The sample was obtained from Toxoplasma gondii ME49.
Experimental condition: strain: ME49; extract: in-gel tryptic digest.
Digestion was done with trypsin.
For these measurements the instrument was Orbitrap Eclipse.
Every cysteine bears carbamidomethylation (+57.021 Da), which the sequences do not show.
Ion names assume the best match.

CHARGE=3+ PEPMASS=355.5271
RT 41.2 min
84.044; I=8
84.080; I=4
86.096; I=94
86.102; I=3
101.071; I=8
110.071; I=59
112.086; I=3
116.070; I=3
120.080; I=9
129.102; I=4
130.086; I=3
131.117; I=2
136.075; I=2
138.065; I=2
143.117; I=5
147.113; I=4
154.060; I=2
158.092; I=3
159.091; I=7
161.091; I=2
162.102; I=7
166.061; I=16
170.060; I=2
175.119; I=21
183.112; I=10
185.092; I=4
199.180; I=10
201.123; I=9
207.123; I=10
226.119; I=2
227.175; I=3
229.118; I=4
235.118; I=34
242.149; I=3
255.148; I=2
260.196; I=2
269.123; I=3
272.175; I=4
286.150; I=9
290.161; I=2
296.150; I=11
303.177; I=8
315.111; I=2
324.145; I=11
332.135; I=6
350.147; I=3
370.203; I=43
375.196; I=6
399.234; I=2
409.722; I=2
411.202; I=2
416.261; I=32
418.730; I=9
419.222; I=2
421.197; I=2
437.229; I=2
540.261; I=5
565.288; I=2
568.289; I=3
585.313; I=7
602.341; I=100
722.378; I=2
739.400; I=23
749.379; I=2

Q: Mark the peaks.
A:
175.119 y1+ +R
303.177 y2+ +Q
416.261 y3+ +L
602.341 y4+ +W
739.400 y5+ +H
370.203 y5++
418.730 y6++ +P
229.118 b2+ +ID
158.092 y1-NH3+
286.150 y2-NH3+
399.234 y3-NH3+
585.313 y4-NH3+
722.378 y5-NH3+
201.123 a2+
207.123 internal PH-CO
235.118 internal PH
242.149 internal LQ
296.150 internal HW-CO
324.145 internal HW
350.147 internal DPH
421.197 internal PHW
437.229 internal HWL
565.288 internal HWLQ
84.044 imm(Q-NH3)
86.096 imm(L/I)
101.071 imm(Q)
110.071 imm(H)
112.086 imm(R-NH3)
159.091 imm(W)

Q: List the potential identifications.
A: IDPHWLQR
ID confidence: very strong, 99%

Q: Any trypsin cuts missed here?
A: No site was missed.

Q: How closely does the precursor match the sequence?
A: Theoretical m/z = 355.5260, thus error = +3.0 ppm.

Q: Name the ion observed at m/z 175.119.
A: Ion: y1+. m/z: 175.119. Corresponds to the last residue (R), charge 1+.

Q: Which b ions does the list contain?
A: b2.